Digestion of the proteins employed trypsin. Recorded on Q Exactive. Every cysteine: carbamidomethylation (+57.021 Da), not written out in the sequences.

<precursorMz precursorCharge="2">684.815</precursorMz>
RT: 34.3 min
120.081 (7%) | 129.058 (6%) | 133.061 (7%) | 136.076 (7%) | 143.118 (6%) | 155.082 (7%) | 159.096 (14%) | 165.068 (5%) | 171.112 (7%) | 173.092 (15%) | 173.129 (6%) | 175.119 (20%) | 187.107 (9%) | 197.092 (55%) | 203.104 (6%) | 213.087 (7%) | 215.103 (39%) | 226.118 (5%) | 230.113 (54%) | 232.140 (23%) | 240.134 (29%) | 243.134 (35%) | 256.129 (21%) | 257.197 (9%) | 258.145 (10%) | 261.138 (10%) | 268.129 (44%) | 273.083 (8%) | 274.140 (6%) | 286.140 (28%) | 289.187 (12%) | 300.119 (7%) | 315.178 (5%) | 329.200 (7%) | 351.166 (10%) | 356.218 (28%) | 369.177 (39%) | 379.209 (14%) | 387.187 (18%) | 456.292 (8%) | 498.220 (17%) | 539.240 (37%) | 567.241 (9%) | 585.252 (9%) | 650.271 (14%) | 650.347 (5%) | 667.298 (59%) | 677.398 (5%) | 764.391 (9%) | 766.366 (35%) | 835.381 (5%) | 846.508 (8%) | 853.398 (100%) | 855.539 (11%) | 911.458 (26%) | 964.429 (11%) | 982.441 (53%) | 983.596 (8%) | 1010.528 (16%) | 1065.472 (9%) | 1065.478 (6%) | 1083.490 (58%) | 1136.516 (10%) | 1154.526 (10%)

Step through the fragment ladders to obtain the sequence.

Given a precursor m/z of 684.815 and a charge of 2+, the neutral mass equals 1367.615 Da.

Reading the y ions from the C-terminus, with water plus a proton (19.018) as the start:
y1 175.119: +156.101 = R
y2 232.140: +57.021 = G
y3 379.209: +147.069 = F
y4 539.240: +160.031 = C(+57.02)
y5 667.298: +128.058 = Q
y6 766.366: +99.068 = V
y7 853.398: +87.032 = S
y8 982.441: +129.043 = E
y9 1083.490: +101.049 = T
y10 1154.526: +71.036 = A
Spacing between the final y ion and MH+: 214.10 = a gap that fits D + V (order open)

The b-ion series, read from the N-terminus, with a start of 1.007 (one proton):
b2 215.103: +214.096 = a gap that fits D + V (order open)
b3 286.140: +71.037 = A
b4 387.187: +101.047 = T

Result: [214.096]ATESVQCFGR, incomplete where a mass is shown.

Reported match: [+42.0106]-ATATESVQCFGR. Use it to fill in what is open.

Gap 214.096 -> [+42.0106]-AT (214.095)
The whole peptide comes to 1367.614 Da, against 1367.615 measured.

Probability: 0.99
Marked peaks: 853.398 is y7, 667.298 is y5, 1083.490 is y9, 197.092 is b2-18, 982.441 is y8, 268.129 is b3-18, 369.177 is b4-18, 215.103 is b2, 539.240 is y4, 766.366 is y6, 286.140 is b3, 232.140 is y2, 256.129 is internal TAT-18, 175.119 is y1, 387.187 is b4, 498.220 is b5-18, 173.092 is internal TA, 379.209 is y3, 650.271 is y5-17, 964.429 is y8-18, 258.145 is a3, 1136.516 is y10-18, 1154.526 is y10, 585.252 is b6-18, 187.107 is a2, 120.081 is immonium F, 155.082 is internal TA-18, 274.140 is internal TAT, 1065.478 is y9-18, 835.381 is y7-18